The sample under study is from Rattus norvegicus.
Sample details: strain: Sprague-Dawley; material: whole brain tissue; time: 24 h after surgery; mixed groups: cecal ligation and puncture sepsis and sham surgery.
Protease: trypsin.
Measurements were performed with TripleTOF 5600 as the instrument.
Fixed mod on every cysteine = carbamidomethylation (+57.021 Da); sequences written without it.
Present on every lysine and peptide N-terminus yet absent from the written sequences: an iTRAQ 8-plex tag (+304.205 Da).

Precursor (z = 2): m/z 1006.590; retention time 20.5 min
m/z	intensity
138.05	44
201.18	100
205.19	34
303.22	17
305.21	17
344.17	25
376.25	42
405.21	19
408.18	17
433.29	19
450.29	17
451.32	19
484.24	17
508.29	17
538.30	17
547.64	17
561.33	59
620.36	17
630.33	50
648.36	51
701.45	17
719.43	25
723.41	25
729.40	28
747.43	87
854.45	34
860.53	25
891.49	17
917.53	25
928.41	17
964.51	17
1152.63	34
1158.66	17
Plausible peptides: {"AGQSVIGLQMGTNK": "confident"}
Mods: only the fixed ones
Molecular formula: C72[13C]14H150N24[15N]2O26S
Calculated monoisotopic mass: 2011.1346 Da
Matched intensity: 36%
Cleavages seen: 7 of 13
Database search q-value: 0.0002
Observed mass: 2011.165 Da
Residues whose order the peaks leave open: G2-Q3, L8-N13
Identified fragments: 451.32 y1; 1152.63 y8; 376.25 b1; 561.33 b3; 648.36 b4; 747.43 b5; 917.53 b7; 964.51 y6-H2O; 305.21 whole tag